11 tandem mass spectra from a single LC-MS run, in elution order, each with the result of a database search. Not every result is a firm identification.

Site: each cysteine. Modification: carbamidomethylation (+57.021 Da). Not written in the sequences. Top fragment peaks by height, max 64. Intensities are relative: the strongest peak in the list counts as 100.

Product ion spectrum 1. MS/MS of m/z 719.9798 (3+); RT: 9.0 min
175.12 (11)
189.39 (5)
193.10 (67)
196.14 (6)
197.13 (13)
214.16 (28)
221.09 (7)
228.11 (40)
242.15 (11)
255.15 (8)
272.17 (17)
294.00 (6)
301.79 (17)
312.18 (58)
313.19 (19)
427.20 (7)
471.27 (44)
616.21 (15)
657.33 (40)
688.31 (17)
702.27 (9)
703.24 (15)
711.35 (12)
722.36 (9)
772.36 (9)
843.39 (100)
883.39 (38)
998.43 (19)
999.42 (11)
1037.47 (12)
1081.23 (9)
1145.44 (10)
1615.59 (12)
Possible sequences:
- QLAQGGGQDSAM(ox)N(deam)GDGQVDHR (highly likely, 85%)
- something else (less likely, 15%)
Precursor error: +1.6 ppm
Species: Sordaria macrospora
Precursor neutral mass: 2156.918 Da
Annotation: 175.12 y1 | 214.16 a2 | 242.15 b2 | 312.18 y2 | 313.19 b3 | 427.20 y3 | 711.35 y6 | 722.36 b8-H2O | 883.39 y8 | 998.43 y9 | 1145.44 y10

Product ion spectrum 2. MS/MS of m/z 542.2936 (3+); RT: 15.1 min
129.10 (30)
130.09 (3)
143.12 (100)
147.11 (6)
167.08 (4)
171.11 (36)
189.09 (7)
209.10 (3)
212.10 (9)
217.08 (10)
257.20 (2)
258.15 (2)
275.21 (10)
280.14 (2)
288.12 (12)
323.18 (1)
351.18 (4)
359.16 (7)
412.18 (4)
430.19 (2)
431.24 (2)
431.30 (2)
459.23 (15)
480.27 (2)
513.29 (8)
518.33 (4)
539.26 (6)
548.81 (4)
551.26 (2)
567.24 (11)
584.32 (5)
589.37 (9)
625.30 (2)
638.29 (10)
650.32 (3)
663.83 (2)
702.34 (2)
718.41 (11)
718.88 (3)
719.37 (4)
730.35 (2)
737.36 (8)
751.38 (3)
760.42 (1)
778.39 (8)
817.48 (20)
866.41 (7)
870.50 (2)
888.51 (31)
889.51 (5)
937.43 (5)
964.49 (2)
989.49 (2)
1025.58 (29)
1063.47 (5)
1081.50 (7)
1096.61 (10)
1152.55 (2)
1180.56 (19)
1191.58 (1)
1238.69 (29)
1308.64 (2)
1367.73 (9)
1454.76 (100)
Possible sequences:
- AVSEAAAHAVEASGVKK (almost certain, 99%)
Precursor error: +0.6 ppm
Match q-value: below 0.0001
Species: Sordaria macrospora
Precursor neutral mass: 1623.859 Da
Termini: one end was not made by the enzyme
Annotation: 129.10 y1-H2O | 130.09 y1-NH3 | 143.12 a2 | 147.11 y1 | 171.11 b2 | 189.09 SE-CO internal | 209.10 AH internal | 217.08 SE internal | 257.20 y2-H2O | 258.15 b3 | 275.21 y2 | 280.14 AAH internal | 288.12 SEA internal | 351.18 AAAH internal | 359.16 SEAA internal | 431.30 y4 | 513.29 y10++ | 518.33 y5 | 548.81 y11++ | 584.32 y12++ | 589.37 y6 | 718.41 y7 | 718.88 y15-H2O++ | 719.37 y15-NH3++ | 737.36 b8 | 817.48 y8 | 870.50 y9-H2O | 888.51 y9 | 1025.58 y10 | 1096.61 y11 | 1238.69 y13 | 1367.73 y14 | 1454.76 y15

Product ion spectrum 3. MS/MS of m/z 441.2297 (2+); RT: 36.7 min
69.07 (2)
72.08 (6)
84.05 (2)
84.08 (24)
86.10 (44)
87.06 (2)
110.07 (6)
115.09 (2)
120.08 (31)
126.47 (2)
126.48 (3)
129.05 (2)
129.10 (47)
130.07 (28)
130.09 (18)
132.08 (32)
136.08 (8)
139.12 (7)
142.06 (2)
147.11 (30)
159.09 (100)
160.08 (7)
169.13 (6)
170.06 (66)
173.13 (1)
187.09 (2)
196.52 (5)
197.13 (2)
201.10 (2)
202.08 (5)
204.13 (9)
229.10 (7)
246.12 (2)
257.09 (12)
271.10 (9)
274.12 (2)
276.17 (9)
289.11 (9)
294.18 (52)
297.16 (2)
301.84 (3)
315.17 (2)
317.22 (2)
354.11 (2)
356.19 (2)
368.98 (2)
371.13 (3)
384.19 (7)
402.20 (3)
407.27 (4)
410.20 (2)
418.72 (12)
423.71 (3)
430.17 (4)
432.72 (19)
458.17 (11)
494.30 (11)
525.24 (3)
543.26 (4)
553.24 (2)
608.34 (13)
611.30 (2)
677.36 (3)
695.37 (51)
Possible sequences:
- WSNSIFK (almost certain, 99%)
Precursor error: +0.6 ppm
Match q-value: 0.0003
Species: Sordaria macrospora
Precursor neutral mass: 880.445 Da
Termini: one end was not made by the enzyme
Annotation: 84.08 imm(K-NH3) | 86.10 imm(L/I) | 87.06 imm(N) | 120.08 imm(F) | 129.10 y1-H2O | 130.09 y1-NH3 | 147.11 y1 | 159.09 imm(W) | 202.08 SN internal | 246.12 a2 | 271.10 SNS-H2O internal | 274.12 b2 | 276.17 y2-H2O | 289.11 SNS internal | 294.18 y2 | 297.16 NSI-H2O internal | 315.17 NSI internal | 371.13 b3-NH3 | 402.20 SNSI internal | 407.27 y3 | 432.72 precursor-NH3++ | 458.17 b4-NH3 | 494.30 y4 | 608.34 y5 | 677.36 y6-H2O | 695.37 y6

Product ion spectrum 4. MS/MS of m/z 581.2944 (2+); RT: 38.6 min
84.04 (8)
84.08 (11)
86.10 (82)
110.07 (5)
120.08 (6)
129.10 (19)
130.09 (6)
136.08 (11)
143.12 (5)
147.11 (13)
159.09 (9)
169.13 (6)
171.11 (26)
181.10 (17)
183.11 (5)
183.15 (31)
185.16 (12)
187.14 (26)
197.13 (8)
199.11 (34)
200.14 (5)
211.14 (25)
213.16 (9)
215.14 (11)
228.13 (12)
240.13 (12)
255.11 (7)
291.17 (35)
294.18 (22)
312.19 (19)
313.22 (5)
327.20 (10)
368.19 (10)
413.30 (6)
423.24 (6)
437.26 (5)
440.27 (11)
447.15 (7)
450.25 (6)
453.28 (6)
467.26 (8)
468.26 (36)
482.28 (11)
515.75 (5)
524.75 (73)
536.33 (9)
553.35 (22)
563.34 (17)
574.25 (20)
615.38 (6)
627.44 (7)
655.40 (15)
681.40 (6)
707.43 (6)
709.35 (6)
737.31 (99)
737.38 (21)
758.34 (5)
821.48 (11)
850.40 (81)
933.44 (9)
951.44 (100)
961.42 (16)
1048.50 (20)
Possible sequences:
- LPTLYN(-nh3)ADGSK (more likely than not, 70%)
- something else (less likely, 30%)
Precursor neutral mass: 1160.574 Da
Annotation: 84.08 imm(K-NH3) | 86.10 imm(L/I) | 129.10 y1-H2O | 130.09 y1-NH3 | 136.08 imm(Y) | 147.11 y1 | 171.11 PT-CO internal | 181.10 PT-H2O internal | 183.15 a2 | 187.14 TL-CO internal | 197.13 TL-H2O internal | 199.11 PT internal | 211.14 b2 | 215.14 TL internal | 291.17 y3 | 294.18 b3-H2O | 312.19 b3 | 447.15 YN(-nh3)AD internal | 515.75 y10-H2O++ | 524.75 y10++ | 574.25 y6 | 737.31 y7 | 850.40 y8 | 933.44 y9-H2O | 951.44 y9 | 1048.50 y10

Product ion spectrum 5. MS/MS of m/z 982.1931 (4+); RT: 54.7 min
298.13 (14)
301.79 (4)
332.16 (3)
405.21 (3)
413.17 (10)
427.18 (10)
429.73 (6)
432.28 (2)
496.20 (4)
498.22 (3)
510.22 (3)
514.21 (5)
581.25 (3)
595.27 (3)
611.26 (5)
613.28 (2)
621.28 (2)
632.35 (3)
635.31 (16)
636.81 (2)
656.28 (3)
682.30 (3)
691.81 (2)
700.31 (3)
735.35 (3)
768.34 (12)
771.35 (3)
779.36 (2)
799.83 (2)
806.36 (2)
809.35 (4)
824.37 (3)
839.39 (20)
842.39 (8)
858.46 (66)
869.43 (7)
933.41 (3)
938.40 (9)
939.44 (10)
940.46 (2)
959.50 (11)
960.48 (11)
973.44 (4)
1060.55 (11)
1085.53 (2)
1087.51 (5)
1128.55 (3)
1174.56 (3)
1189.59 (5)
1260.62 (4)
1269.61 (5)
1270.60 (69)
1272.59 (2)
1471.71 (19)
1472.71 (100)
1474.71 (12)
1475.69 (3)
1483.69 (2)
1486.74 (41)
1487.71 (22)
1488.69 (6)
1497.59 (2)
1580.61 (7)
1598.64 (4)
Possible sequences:
- KESTS(ph)PVETEEEATPAEDTVSAAPEAETTPEAEATLK (more likely than not, 65%)
- KES(ph)TSPVETEEEATPAEDTVSAAPEAETTPEAEATLK (less likely, 10%)
- KEST(ph)SPVETEEEATPAEDTVSAAPEAETTPEAEATLK (less likely, 10%)
- something else (less likely, 15%)
The fragments leave the site open.
Species: Sordaria macrospora
Precursor neutral mass: 3924.743 Da
Annotation, taking the likeliest candidate: 413.17 PAED internal | 427.18 PEAE internal | 429.73 y8++ | 432.28 y4 | 498.22 PEAEA internal | 514.21 PAEDT internal | 613.28 PAEDTV internal | 632.35 y6 | 700.31 b13-H3PO4++ | 735.35 y14-NH3++ | 799.83 b14++ | 809.35 b7 | 858.46 y8 | 938.40 b8 | 959.50 y9 | 1060.55 y10 | 1189.59 y11 | 1260.62 y12 | 1486.74 y14 | 1497.59 b13 | 1580.61 b14-H2O | 1598.64 b14

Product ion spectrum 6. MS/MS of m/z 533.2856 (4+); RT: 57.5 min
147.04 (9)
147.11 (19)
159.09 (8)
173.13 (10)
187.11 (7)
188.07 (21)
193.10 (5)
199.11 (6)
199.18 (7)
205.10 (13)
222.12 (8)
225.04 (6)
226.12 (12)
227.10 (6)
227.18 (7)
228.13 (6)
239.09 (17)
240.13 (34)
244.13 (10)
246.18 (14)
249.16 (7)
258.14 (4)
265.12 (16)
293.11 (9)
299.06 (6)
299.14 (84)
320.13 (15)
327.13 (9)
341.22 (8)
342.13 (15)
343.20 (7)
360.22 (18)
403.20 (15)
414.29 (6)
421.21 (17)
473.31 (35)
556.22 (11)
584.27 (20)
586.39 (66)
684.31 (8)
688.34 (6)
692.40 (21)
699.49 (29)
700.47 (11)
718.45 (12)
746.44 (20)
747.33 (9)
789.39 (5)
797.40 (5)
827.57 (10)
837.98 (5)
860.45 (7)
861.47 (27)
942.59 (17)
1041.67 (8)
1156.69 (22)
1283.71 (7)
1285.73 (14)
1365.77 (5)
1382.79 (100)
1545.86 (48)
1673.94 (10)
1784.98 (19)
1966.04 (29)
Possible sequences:
- YYEKYPEDVDKILLNVK via the M+1 peak (almost certain, 99%)
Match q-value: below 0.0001
Species: Sordaria macrospora
Precursor neutral mass: 2129.113 Da (M+1 peak)
Annotation: 147.11 y1 | 199.11 PE-CO internal | 199.18 IL-CO internal | 227.10 PE internal | 227.18 IL internal | 228.13 LN internal | 240.13 EK-H2O internal | 244.13 DK internal | 246.18 y2 | 258.14 EK internal | 265.12 YE-CO internal | 293.11 YE internal | 299.14 a2 | 327.13 b2 | 341.22 LLN internal | 342.13 PED internal | 343.20 y3-NH3 | 360.22 y3 | 403.20 YEK-H2O internal | 414.29 y7++ | 421.21 YEK internal | 473.31 y4 | 556.22 PEDVD internal | 584.27 b4 | 586.39 y5 | 747.33 b5 | 827.57 y7 | 942.59 y8 | 1041.67 y9 | 1156.69 y10 | 1285.73 y11 | 1365.77 y12-NH3 | 1382.79 y12 | 1545.86 y13 | 1673.94 y14 | 1784.98 y15-H2O | 1966.04 y16

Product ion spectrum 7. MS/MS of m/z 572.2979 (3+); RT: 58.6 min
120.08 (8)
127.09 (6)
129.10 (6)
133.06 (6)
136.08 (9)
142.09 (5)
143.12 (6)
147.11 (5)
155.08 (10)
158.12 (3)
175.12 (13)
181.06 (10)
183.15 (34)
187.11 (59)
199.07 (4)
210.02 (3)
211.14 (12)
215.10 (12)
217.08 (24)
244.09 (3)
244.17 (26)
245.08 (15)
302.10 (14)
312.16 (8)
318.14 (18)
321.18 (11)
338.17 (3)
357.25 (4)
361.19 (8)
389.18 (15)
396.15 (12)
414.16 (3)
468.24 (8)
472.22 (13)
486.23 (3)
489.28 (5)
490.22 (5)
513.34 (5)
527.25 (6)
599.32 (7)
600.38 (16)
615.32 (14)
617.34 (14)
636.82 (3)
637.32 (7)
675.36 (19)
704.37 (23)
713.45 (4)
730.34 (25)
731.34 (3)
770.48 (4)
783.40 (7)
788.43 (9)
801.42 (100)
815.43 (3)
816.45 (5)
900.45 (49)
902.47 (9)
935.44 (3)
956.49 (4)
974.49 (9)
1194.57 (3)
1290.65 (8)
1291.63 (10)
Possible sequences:
- DVPIPGYATPSTNNLR (almost certain, 99%)
Precursor error: +1.9 ppm
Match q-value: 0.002
Species: Sordaria macrospora
Precursor neutral mass: 1713.872 Da
Termini: one end was not made by the enzyme
Annotation: 136.08 imm(Y) | 175.12 y1 | 187.11 a2 | 215.10 b2 | 312.16 b3 | 318.14 PGY internal | 389.18 PGYA internal | 599.32 PIPGYA internal | 617.34 y5 | 636.82 y12-H2O++ | 637.32 y12-NH3++ | 704.37 y6 | 783.40 y7-H2O | 801.42 y7 | 902.47 y8 | 956.49 y9-NH3 | 1290.65 y12

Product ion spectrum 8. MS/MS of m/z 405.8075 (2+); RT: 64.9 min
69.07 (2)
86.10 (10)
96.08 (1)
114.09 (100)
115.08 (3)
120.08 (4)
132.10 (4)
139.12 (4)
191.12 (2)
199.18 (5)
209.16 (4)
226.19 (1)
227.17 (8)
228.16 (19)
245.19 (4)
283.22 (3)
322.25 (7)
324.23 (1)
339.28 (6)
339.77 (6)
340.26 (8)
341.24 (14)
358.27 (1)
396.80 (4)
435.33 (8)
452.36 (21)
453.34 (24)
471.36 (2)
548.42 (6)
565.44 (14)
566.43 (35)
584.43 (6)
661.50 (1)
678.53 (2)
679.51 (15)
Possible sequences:
- IIIIIIL (less likely, 30%)
- IIIIILL (less likely, 30%)
- IIIILLL (less likely, 30%)
These differ only by I and L, which have the same mass.
Precursor neutral mass: 809.600 Da
Annotation, taking the likeliest candidate: 86.10 imm(L/I) | 114.09 y1-H2O | 132.10 y1 | 199.18 a2 | 209.16 b2-H2O | 227.17 b2 | 245.19 y2 | 322.25 b3-H2O | 340.26 b3 | 358.27 y3 | 396.80 precursor-H2O++ | 435.33 b4-H2O | 453.34 b4 | 471.36 y4 | 548.42 b5-H2O | 566.43 b5 | 584.43 y5 | 661.50 b6-H2O | 679.51 b6

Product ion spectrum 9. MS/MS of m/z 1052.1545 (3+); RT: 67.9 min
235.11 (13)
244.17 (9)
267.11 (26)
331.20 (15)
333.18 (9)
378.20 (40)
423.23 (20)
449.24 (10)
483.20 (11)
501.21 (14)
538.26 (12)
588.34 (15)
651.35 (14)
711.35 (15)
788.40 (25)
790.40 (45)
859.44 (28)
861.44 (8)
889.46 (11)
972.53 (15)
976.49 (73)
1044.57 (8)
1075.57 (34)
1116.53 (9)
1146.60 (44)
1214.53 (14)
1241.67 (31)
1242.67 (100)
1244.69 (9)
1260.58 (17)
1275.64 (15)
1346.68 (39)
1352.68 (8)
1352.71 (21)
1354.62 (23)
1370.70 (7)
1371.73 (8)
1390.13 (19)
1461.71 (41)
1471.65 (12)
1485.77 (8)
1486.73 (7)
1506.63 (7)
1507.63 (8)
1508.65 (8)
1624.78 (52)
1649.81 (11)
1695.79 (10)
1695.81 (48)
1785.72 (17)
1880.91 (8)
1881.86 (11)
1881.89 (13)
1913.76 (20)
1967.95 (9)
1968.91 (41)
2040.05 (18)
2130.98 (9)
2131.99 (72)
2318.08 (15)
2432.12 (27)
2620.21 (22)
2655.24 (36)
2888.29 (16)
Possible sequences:
- HESFPISTGEEYEYDQPTALAHIDFTR via the M+1 peak (highly likely, 85%)
- something else (less likely, 15%)
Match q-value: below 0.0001
Species: Sordaria macrospora
Precursor neutral mass: 3153.442 Da (M+1 peak)
Annotation: 267.11 b2 | 423.23 y3 | 483.20 b4-H2O | 501.21 b4 | 538.26 y4 | 651.35 y5 | 711.35 b6 | 788.40 y6 | 859.44 y7 | 972.53 y8 | 1214.53 b11 | 1241.67 y11 | 1242.67 y11 isotope | 1352.71 y12-NH3 | 1506.63 b13 | 1507.63 b13 isotope

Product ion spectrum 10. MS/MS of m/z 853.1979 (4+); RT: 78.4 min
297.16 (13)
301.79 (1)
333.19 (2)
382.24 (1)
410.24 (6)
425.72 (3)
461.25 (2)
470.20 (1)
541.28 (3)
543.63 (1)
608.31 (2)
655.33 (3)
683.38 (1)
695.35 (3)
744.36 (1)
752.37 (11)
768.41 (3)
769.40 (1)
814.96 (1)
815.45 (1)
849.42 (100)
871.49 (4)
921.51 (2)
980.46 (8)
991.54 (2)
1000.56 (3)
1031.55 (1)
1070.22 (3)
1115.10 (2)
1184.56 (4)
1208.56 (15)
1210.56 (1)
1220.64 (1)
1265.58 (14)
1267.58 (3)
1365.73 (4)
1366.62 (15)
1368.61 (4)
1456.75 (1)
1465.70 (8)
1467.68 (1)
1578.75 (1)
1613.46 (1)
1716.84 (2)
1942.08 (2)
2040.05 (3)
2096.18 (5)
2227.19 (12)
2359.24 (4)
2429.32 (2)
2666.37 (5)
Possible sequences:
- TTPAQLMGGISANKPIIHLVTGPMMPGSFQGTR via the M+1 peak (highly likely, 90%)
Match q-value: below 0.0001
Species: Sordaria macrospora
Precursor neutral mass: 3408.762 Da (M+1 peak)
Annotation: 297.16 PAQ internal | 333.19 y3 | 410.24 PAQL internal | 461.25 y4 | 541.28 PAQLM internal | 608.31 y5 | 695.35 y6 | 752.37 y7 | 849.42 y8 | 980.46 y9 | 1208.56 y11 | 1265.58 y12 | 1366.62 y13 | 1465.70 y14 | 1578.75 y15 | 2429.32 b24 | 2666.37 y26

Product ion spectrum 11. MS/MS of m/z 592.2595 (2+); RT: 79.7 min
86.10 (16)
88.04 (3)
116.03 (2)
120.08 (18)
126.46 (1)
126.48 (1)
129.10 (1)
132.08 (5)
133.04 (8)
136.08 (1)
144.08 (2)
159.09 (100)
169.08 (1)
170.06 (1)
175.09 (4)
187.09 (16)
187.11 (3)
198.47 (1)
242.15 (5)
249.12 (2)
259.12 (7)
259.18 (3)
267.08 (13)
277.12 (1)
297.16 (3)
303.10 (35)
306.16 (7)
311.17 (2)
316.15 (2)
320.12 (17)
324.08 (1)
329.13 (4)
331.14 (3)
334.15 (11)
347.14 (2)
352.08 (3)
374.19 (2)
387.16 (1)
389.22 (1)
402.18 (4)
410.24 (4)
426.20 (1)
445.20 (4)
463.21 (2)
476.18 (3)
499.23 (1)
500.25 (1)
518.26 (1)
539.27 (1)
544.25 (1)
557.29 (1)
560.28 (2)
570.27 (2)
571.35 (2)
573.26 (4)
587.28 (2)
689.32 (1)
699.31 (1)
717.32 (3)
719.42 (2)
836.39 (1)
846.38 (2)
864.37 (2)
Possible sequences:
- AGLCSVEFWD (about even, 60%)
- something else (about even, 40%)
Precursor neutral mass: 1182.504 Da
Annotation: 86.10 imm(L/I) | 88.04 imm(D) | 116.03 y1-H2O | 120.08 imm(F) | 133.04 imm(C(cam)) | 159.09 imm(W) | 187.11 SV internal | 242.15 b3 | 249.12 EF-CO internal | 277.12 EF internal | 306.16 FW-CO internal | 316.15 SVE internal | 320.12 y2 | 329.13 CSV-H2O internal | 331.14 GLC internal | 334.15 FW internal | 347.14 CSV internal | 374.19 a4 | 402.18 b4 | 476.18 CSVE internal | 570.27 b6-H2O | 699.31 b7-H2O | 717.32 b7 | 846.38 b8-H2O

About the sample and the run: The sample material stems from Sordaria macrospora. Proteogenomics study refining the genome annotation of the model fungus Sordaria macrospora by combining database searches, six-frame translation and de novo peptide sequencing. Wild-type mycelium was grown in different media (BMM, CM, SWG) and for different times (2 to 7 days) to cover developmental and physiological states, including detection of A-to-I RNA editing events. Sample details: strain: R19027 (wild type); genotype: wild type; genome: PRJNA391581; material: mycelium; time: 7 days; medium: BMM liquid medium; method: trypsin digestion, pH 8. Protein digestion was performed with trypsin.